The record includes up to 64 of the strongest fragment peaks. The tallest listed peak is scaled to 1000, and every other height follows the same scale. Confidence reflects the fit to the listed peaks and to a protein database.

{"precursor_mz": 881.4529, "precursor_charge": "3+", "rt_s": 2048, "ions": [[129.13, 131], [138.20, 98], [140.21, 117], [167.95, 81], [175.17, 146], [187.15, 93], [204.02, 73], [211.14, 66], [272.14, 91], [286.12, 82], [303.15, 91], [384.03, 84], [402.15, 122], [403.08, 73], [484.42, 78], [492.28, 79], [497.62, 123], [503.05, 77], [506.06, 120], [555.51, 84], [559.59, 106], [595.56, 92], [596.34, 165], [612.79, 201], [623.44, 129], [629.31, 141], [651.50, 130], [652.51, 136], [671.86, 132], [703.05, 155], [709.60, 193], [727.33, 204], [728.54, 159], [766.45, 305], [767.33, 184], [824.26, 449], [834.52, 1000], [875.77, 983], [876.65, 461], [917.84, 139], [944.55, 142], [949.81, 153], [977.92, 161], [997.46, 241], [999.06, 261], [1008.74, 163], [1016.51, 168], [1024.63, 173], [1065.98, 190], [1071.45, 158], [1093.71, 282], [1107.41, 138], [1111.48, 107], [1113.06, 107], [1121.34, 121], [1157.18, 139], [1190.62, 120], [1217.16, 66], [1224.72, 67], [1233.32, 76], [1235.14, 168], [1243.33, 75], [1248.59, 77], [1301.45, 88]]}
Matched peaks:
m/z 175.17: y1 +R
m/z 303.15: y2 +Q
m/z 402.15: y3 +V
m/z 629.31: y5 +QV
m/z 766.45: y6 +H
m/z 503.05: y8^2 +TH
m/z 1190.62: y10 +GE
m/z 1065.98: y19^2
m/z 129.13: b2 +AG
m/z 1224.72: b12
m/z 612.79: b12^2
m/z 727.33: b14^2 +VE
m/z 1071.45: b20^2
m/z 1121.34: b21^2 +V
m/z 286.12: y2-NH3
m/z 484.42: y4-NH3
m/z 1248.59: y22-H2O^2
m/z 875.77: precursor-H2O^3
m/z 767.33: y6 iso1
Rank 1: AGDRLVEVNGVNVEGETHHQVVQR
Conf.: 99%
PTMs: none; Precursor error: +1.8 ppm; Matched intensity: 32%; Backbone bonds with an ion: 11 of 23; Order not fixed by the main ion series: A1-G2, D3-L5, V6-N12, V13-E14, G15-E16, T17-H18

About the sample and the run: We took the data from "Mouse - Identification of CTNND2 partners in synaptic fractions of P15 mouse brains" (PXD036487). The sample material stems from Mus musculus. Digestion: trypsin. The peptide ions were fragmented by HCD; the mass spectrometer was Orbitrap Fusion. Fragment tolerance: 0.5 m/z.